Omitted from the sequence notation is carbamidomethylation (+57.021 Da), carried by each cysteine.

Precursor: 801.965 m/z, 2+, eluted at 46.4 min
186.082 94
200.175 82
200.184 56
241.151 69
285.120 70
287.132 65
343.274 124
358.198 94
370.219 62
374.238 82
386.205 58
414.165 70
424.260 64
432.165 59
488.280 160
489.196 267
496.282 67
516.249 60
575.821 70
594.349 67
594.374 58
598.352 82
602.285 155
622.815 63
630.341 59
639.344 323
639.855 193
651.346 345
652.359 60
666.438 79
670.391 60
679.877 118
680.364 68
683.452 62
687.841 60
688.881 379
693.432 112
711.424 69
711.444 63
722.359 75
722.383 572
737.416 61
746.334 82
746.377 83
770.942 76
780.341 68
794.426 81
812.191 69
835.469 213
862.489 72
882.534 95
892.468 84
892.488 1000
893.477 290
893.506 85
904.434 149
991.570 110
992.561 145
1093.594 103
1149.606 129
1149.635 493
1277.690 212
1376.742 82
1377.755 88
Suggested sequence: LIVQGTVGLAYNNIK - 99%
PTMs: none
Molecular formula: C73H123N19O21
Calculated mass: 1601.9141 Da
Explained intensity: 53%
Cleavages seen: 10 of 14
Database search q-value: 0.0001
Protein match: 30S ribosomal protein S7 (NEF87_001569, A0ABY6HS41)
Protein positions: 197-211
Taxon: Candidatus Lokiarchaeum
Order taken from the database: G5-T6, N13-K15
Interpreted peaks: 374.238 = y3 | 386.205 = internal-VQGT | 488.280 = y4 | 496.282 = y9^2 | 630.341 = y12-H2O^2 | 639.344 = y12^2 | 651.346 = y5 | 679.877 = y13-H2O^2 | 680.364 = y13-NH3^2 | 688.881 = y13^2 | 693.432 = b7-H2O | 711.444 = b7 | 722.383 = y6 | 835.469 = y7 | 892.488 = y8 | 991.570 = y9 | 1149.635 = y11 | 1277.690 = y12 | 1376.742 = y13 | 1377.755 = y13 isotope

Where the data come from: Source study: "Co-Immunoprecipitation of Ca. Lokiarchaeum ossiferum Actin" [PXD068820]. Organism: Candidatus Lokiarchaeum ossiferum. Experimental condition: material: formaldehyde-crosslinked cell lysate; treatment: anti-Lokiactin antibody pull-down; extract: immunoprecipitation, on-bead digest. The proteins underwent trypsin digestion. Measurements were performed with timsTOF HT as the instrument.